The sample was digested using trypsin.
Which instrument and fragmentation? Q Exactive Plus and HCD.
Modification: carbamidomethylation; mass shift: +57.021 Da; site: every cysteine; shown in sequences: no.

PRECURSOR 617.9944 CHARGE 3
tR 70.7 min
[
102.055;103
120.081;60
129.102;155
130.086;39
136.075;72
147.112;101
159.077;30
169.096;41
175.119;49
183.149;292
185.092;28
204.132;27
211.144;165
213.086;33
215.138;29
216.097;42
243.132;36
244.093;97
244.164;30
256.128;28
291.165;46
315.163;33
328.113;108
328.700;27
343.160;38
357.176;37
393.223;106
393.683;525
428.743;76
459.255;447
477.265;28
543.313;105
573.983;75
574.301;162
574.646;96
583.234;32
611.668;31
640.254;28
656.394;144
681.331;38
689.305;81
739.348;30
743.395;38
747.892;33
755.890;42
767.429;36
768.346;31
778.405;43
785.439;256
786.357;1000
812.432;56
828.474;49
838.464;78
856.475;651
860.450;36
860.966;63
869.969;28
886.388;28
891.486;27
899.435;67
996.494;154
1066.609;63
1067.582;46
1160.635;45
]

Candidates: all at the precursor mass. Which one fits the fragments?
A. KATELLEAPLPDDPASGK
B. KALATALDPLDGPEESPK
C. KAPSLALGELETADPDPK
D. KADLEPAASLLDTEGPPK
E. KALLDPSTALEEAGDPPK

Candidate A, KATELLEAPLPDDPASGK. b and y ions matched: 18 for A, 2 for B, 3 for C, 3 for D and 3 for E.

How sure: secure, 99%
Identified fragments:
| m/z | ion |
|---|---|
| 786.357 | y8 |
| 856.475 | b8 |
| 393.683 | y8²⁺ |
| 459.255 | y5 |
| 183.149 | internal PL-CO |
| 785.439 | b7 |
| 211.144 | internal PL |
| 129.102 | y1-H2O |
| 996.494 | y10 |
| 656.394 | b6 |
| 328.113 | internal PDD |
| 393.223 | b7²⁺ |
| 543.313 | b5 |
| 102.055 | imm E |
| 147.112 | y1 |
| 689.305 | y7 |
| 838.464 | b8-H2O |
| 428.743 | b8²⁺ |
| 899.435 | y9 |
| 1066.609 | b10 |
| 828.474 | a8 |
| 291.165 | y3 |
| 216.097 | internal ASG |
| 169.096 | internal AP |
| 130.086 | y1-NH3 |
| 243.132 | internal EL |
| 767.429 | b7-H2O |
| 213.086 | internal PD |
| 583.234 | internal PDDPAS |
| 768.346 | y8-H2O |
| 159.077 | internal AS |
| 215.138 | internal EL-CO |
| 185.092 | internal PD-CO |
| 477.265 | b9²⁺ |
| 256.128 | internal PAS |
| 204.132 | y2 |
| 328.700 | b6²⁺ |